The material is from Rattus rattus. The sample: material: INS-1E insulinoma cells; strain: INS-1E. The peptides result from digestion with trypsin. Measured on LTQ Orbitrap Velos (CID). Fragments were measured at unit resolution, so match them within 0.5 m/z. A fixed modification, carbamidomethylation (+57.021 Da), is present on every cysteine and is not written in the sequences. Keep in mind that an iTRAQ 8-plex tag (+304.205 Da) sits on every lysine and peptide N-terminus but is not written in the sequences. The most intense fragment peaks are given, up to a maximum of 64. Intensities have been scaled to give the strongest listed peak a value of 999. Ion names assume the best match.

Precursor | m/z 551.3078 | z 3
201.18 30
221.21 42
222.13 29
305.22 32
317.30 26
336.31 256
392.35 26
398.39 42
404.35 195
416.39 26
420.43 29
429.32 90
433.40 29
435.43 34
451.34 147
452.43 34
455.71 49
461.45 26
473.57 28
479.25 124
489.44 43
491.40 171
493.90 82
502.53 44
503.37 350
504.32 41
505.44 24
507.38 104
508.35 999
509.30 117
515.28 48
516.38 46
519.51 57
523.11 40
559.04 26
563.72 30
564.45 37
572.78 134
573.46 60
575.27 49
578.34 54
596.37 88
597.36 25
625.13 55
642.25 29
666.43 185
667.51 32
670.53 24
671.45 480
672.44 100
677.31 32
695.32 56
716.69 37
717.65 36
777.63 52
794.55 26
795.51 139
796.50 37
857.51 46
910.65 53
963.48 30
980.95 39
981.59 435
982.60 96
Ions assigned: {"451.34": "y1+", "508.35": "y2+", "671.45": "y3+", "336.31": "y3++", "857.51": "y5+", "429.32": "y5++", "493.90": "y6++", "404.35": "b1+", "503.37": "b2+", "666.43": "b3+", "795.51": "b4+", "910.65": "b5+", "981.59": "b6+", "491.40": "b6++", "572.78": "b7++", "452.43": "y1+ isotope", "504.32": "b2+ isotope", "509.30": "y2+ isotope", "667.51": "b3+ isotope", "672.44": "y3+ isotope", "796.50": "b4+ isotope", "982.60": "b6+ isotope"}
Candidate peptides: {"VVYEN[+0.9840]AYGK": "99%"}
Mods: deamidation on N5 | Share of listed intensity explained: 70% | Bond coverage: 8 of 8 | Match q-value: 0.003